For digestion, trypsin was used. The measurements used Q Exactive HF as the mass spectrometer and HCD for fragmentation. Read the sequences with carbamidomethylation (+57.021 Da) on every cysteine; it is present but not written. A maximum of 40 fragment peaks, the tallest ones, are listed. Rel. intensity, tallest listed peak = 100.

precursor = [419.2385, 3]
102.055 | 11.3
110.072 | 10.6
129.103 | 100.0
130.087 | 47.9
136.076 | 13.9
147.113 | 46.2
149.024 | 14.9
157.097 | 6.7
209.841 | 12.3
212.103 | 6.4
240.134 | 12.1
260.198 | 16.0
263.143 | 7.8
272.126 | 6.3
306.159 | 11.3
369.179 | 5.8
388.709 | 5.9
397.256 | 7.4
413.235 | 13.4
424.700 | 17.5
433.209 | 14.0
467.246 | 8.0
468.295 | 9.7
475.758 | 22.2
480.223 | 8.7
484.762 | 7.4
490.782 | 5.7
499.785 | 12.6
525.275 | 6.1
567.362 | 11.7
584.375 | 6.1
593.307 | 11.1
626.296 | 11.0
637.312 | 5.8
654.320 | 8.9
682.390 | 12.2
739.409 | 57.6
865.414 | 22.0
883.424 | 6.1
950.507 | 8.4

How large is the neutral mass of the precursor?
With 1.00728 as the proton mass, (m/z − 1.00728) × 3 = 1254.694 Da.

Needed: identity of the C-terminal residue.
K = lysine.

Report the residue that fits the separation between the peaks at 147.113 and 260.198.
Delta = 113.085; match: leucine or isoleucine (L/I) (residue mass 113.084).

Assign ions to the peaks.
147.113 = y(1) +K, 260.198 = y(2) +L, 584.375 = y(5) +PNI, 499.785 = y(8)++ +ERE, 883.424 = b(7), 129.103 = y(1)-H2O, 130.087 = y(1)-NH3, 490.782 = y(8)-H2O++, 240.134 = b(2)-H2O, 369.179 = b(3)-H2O, 525.275 = b(4)-H2O, 263.143 = b(4)-H2O++, 654.320 = b(5)-H2O, 865.414 = b(7)-H2O, 433.209 = b(7)-H2O++, 102.055 = a(1), 413.235 = parent-H2O+++

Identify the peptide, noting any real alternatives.
#1 EKEREPNILK [0.99]

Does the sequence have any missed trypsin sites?
2, C-terminal to K2 and R4.

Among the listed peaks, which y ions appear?
y1, y2, y5 and y8.

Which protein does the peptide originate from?
Stage 0 sporulation protein A homolog (CD630_27220, Q183F8), residues 130 to 139.

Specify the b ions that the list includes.
b7.